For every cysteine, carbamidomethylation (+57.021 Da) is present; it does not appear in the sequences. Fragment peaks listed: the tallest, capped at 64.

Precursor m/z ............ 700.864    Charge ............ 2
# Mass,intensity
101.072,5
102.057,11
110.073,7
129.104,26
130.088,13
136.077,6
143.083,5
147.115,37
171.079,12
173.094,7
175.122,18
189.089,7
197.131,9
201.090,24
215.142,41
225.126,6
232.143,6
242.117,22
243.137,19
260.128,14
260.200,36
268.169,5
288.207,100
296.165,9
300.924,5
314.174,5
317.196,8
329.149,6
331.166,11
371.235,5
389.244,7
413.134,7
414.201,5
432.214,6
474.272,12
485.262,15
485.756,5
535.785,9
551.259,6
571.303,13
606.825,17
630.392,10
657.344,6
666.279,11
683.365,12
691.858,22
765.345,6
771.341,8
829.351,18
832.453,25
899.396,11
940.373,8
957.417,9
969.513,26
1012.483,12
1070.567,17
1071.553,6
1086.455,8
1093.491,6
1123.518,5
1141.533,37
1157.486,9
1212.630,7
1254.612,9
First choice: STAATHSDQLEIK
Posterior probability: 99%
Calculated monoisotopic mass: 1399.6943 Da
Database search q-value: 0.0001
Measured neutral mass: 1399.713 Da
Order not fixed by the main ion series: S7-D8
Peaks accounted for: 101.072: imm(Q), 102.057: imm(E), 110.073: imm(H), 129.104: y1-H2O, 130.088: y1-NH3, 143.083: internal-AA, 147.115: y1, 171.079: b2-H2O, 173.094: internal-TA, 189.089: b2, 242.117: b3-H2O, 260.128: b3, 260.200: y2, 331.166: b4, 371.235: y3-H2O, 389.244: y3, 414.201: b5-H2O, 432.214: b5, 485.262: y8++, 535.785: y9++, 551.259: b6-H2O, 571.303: y10++, 606.825: y11++, 630.392: y5, 657.344: y12++, 691.858: prec-H2O++, 771.341: b8, 832.453: y7, 899.396: b9, 969.513: y8, 1012.483: b10, 1070.567: y9, 1123.518: b11-H2O, 1141.533: b11, 1212.630: y11, 1254.612: b12
Probable second peptide in the scan: ELAEQYNM[+15.9949]EEK/2 at m/z 700.31, with 243.137: b2, 314.174: b3, 829.351: y6, 957.417: y7, 1086.455: y8, 1157.486: y9

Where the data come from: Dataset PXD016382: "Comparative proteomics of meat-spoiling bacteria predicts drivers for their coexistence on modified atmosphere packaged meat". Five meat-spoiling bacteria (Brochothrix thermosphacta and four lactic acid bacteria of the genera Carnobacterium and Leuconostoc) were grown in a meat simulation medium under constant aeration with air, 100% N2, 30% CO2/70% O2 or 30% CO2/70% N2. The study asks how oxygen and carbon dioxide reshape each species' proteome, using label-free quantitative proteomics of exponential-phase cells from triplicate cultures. Recorded for this sample: material: bacterial cells; medium: meat simulation medium; time: exponential growth phase. Enzyme used for proteolysis: trypsin. Spectra were recorded on Q Exactive HF-X using HCD fragmentation.